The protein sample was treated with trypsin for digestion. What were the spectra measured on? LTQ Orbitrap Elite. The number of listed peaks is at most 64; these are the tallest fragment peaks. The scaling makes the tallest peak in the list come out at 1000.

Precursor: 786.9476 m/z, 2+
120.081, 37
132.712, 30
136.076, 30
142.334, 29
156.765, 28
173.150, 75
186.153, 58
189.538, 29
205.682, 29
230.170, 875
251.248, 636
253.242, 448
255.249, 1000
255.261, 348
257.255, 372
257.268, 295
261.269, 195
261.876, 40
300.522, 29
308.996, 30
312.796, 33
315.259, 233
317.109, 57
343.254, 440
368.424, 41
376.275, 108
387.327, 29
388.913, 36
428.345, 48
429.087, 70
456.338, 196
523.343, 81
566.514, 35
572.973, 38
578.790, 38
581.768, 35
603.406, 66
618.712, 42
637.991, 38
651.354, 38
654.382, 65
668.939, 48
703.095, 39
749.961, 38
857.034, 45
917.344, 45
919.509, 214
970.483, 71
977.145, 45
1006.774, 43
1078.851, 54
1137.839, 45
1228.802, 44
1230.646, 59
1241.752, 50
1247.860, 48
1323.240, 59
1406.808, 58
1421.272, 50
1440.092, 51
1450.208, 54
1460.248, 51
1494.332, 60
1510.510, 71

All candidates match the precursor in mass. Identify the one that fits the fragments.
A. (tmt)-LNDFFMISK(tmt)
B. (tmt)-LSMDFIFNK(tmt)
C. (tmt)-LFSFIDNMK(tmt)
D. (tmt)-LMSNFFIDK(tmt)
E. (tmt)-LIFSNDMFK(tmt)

The answer is E.

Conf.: 99%
Explained peaks: imm F 120.08, whole tag 230.17, a1 315.26, int(SND) 317.11, b1 343.25, y1 376.28, a2 428.35, b2 456.34, y2 523.34, b3 603.41, y3 654.38, b6 919.51, y6 970.48, y8 1230.65